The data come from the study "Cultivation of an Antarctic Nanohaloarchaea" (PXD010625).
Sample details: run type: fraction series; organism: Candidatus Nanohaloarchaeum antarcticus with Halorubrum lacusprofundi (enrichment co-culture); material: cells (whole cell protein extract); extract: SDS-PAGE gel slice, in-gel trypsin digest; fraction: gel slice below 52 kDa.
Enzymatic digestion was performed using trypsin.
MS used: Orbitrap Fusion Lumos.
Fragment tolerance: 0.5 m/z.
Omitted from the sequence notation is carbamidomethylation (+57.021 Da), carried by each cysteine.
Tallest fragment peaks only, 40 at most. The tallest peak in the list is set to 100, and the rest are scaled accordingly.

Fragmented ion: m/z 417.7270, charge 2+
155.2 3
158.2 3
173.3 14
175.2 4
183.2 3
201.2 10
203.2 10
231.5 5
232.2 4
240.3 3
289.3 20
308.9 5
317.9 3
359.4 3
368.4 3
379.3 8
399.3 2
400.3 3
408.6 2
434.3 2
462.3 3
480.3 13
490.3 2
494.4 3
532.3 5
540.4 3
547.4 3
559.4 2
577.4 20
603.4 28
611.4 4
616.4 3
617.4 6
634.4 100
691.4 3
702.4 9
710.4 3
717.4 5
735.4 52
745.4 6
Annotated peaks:
y1-17	158.2
a2	173.3
y1	175.2
b2-18	183.2
b2	201.2
b3-18	240.3
y5(2+)	289.3
y6(2+)	317.9
y7(2+)	368.4
y3	379.3
y4-18	462.3
y4	480.3
y5-18	559.4
y5	577.4
b6	603.4
y6-18	616.4
y6-17	617.4
y6	634.4
y7-18	717.4
y7	735.4
Assignment: VTGPTFGR [99%]
Modified residues: none
Chemical formula: C37H59N11O11
Precursor mass error: -0.1 ppm
Bond coverage: 7 of 7